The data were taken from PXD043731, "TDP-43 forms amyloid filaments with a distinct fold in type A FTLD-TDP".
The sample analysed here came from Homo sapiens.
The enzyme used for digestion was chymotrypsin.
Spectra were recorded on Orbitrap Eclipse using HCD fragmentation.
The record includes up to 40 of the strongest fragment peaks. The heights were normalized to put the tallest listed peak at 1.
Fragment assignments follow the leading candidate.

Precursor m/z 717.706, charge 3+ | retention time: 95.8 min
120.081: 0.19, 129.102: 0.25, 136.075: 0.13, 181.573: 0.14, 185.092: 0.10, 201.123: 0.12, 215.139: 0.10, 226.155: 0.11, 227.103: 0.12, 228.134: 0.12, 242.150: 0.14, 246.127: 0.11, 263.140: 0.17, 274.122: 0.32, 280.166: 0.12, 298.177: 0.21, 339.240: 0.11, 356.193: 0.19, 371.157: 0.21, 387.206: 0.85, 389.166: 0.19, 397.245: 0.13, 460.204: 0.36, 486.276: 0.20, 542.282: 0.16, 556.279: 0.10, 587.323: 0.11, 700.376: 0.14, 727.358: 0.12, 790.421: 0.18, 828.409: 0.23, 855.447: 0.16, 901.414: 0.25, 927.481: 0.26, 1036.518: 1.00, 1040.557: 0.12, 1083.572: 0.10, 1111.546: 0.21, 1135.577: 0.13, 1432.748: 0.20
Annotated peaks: 927.48 (y8+), 901.41 (b9+), 828.41 (y7+), 1111.55 (b11+), 356.19 (y3+), 1040.56 (y9+), 201.12 (y2-H2O+), 727.36 (y6+), 556.28 (b11++)
Leading candidate: NAGTRTNEGPLIVTEELHSL - highly likely
Modified residues: none | Elemental formula: C91H151N27O33 | Monoisotopic mass: 2150.0968 Da | Matched intensity: 20% | Bonds covered: 6 of 19 | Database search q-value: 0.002 | Source protein: Signal transducer and activator of transcription 1-alpha/beta (STAT1, P42224) | Position in protein: 414-433 | Protein's organism: Homo sapiens | Neutral mass: 2150.096 Da | Termini: one end was not made by the enzyme